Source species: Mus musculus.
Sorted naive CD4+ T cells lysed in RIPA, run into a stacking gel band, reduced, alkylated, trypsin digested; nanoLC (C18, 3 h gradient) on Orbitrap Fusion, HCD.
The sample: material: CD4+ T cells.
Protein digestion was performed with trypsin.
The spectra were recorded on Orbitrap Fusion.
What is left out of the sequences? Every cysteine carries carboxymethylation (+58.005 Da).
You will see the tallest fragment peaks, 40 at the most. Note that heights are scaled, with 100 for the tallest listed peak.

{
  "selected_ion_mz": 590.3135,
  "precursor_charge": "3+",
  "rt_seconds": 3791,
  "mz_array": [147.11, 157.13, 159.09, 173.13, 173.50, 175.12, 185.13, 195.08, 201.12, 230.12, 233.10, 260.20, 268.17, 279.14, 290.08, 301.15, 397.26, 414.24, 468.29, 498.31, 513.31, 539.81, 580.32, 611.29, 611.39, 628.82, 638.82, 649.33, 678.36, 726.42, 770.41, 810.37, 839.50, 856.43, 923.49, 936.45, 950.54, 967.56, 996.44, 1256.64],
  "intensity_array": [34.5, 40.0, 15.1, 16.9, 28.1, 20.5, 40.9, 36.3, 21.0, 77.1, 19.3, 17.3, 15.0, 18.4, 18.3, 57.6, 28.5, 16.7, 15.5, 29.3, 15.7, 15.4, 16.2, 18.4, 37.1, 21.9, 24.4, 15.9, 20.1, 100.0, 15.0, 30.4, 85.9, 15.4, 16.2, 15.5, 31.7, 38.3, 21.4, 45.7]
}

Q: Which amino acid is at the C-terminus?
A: Lysine (K).

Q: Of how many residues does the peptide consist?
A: Peptide length = 15 residues.

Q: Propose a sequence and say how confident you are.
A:
#1 TQAIVCQQLDLTHLK 99%

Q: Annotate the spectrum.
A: y1 = 147.11; internal-AI-CO = 157.13; internal-AI = 185.13; b2 = 230.12; y2 = 260.20; internal-CQ = 290.08; b3 = 301.15; y3 = 397.26; b4 = 414.24; y4 = 498.31; b5 = 513.31; y9-NH3 2+ = 539.81; y5 = 611.39; y10 2+ = 628.82; y11 2+ = 678.36; y6 = 726.42; y13 2+ = 770.41; y7 = 839.50; y8-NH3 = 950.54; y8 = 967.56; y10 = 1256.64

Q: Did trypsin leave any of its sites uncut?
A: Zero missed sites.